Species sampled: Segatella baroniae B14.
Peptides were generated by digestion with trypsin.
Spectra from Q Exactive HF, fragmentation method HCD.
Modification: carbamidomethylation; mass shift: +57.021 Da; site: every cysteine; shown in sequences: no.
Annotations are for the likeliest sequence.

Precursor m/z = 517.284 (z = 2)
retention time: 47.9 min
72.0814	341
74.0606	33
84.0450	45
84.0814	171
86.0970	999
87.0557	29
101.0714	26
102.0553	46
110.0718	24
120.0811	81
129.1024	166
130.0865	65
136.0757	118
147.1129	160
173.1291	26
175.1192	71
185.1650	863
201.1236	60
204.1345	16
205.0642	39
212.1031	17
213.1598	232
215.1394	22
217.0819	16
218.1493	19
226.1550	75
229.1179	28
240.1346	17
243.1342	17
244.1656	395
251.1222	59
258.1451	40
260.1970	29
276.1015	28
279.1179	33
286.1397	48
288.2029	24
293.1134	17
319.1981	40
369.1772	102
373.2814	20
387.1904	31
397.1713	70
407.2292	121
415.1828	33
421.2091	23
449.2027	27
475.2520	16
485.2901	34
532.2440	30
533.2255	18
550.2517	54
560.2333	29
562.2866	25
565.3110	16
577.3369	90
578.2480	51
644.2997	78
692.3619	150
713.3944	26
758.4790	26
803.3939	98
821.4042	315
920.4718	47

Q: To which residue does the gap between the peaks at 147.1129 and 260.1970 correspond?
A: Here the gap is 113.0841, a match for leucine or isoleucine (L/I) with its residue mass of 113.0841.

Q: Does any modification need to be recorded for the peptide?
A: Yes, it has oxidation on M1.

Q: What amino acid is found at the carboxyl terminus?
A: Residue: lysine (K).

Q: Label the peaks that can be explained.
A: y1 +K at 147.11, y2 +I at 260.20, y3 +L at 373.28, y7 at 758.48, b2 +M[Oxidation]G at 205.06, b3 +A at 276.10, y1-H2O at 129.10, y1-NH3 at 130.09, b3-CH4SO at 212.10, precursor-CH4SO(2+) at 485.29, imm. K-NH3 at 84.08, imm. L/I at 86.10, imm. N at 87.06

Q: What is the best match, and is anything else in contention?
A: M[Oxidation]GAANSILIK, 90%

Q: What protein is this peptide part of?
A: Enolase (eno, D8E0G3), residues 340 to 349.

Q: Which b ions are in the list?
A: b2 and b3.

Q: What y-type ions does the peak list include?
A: y1, y2, y3 and y7.